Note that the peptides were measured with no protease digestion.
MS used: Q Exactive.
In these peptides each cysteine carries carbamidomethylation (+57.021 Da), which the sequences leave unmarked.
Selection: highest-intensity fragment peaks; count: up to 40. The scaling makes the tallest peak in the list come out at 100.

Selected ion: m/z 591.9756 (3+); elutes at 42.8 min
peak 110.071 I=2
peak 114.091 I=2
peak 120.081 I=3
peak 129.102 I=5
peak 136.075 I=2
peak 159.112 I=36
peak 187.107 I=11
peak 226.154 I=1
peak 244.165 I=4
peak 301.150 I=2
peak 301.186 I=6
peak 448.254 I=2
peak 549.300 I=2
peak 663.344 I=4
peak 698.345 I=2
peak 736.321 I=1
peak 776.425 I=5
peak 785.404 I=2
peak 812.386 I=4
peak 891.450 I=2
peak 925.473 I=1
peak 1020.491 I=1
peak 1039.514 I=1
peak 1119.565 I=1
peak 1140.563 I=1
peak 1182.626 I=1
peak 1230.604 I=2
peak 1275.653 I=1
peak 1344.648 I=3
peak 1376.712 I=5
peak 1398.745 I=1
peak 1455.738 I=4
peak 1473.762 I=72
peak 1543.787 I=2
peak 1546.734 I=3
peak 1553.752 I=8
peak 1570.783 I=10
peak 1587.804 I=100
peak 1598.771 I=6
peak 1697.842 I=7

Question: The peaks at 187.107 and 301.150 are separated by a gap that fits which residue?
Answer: With a residue mass of 114.043, asparagine (N) matches the gap of 114.043.

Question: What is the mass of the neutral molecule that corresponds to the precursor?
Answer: 1772.905 Da, the result of (m/z minus 1.00728) times 3.

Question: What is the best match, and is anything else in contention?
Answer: SVNPTRVEDLNTFGPK - 99%

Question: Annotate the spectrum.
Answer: [(120.081, "imm. F"), (129.102, "y1-H2O"), (159.112, "a2"), (187.107, "b2"), (226.154, "y2-H2O"), (244.165, "y2"), (301.150, "b3"), (301.186, "y3"), (448.254, "y4"), (549.300, "y5"), (663.344, "y6"), (698.345, "int. PTRVED"), (776.425, "y7"), (785.404, "y14-H2O²⁺"), (891.450, "y8"), (1020.491, "y9"), (1119.565, "y10"), (1275.653, "y11"), (1376.712, "y12"), (1570.783, "y14-NH3"), (1587.804, "y14")]

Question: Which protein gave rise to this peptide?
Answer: Gastrokine-1 (Gkn1, Q9CR36), residues 120 to 135.

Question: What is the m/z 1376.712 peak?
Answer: Peak at m/z 1376.712, assigned y12: the last 12 residues (TRVEDLNTFGPK), charge 1+.

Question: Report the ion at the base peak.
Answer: The annotation at m/z 1587.804 is y14, which stands for the last 14 residues (NPTRVEDLNTFGPK), charge 1+.

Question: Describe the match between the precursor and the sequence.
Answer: Calculation gives m/z 591.9758, hence an error of -0.4 ppm.